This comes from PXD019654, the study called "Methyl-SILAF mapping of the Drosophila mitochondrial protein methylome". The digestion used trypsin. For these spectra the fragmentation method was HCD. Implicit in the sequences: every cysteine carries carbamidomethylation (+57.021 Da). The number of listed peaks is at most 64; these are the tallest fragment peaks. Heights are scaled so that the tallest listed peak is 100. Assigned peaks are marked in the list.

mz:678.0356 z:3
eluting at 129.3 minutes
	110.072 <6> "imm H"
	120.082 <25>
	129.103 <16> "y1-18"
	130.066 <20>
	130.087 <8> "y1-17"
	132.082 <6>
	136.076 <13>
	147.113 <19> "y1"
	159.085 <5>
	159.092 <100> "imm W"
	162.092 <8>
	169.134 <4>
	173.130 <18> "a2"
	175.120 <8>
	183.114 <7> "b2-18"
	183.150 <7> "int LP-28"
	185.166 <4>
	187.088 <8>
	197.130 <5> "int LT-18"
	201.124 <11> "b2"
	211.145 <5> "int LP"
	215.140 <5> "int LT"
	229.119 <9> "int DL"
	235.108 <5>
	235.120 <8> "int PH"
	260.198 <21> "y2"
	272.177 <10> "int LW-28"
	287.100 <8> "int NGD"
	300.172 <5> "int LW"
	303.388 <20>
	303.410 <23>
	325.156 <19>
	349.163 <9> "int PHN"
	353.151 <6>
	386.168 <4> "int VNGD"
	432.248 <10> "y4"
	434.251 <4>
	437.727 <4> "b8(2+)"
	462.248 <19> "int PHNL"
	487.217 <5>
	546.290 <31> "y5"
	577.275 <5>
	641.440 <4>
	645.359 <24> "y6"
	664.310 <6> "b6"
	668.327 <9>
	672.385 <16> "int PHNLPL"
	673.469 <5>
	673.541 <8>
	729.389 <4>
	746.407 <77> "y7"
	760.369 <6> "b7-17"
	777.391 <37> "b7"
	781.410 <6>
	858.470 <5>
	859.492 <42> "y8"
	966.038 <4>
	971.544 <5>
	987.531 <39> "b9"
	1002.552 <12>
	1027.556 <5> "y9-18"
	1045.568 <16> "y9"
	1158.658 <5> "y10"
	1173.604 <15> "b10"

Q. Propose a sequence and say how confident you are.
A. VTDPHNLPLWLTVNGDLK
Estimated probability: 0.99
Runners-up: -

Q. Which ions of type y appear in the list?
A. y1, y2, y4, y5, y6, y7, y8, y9 and y10.

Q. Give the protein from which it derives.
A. oxaloacetate tautomerase (Q1EC44), residues 154 to 171; number of other genes with the same peptide: 2.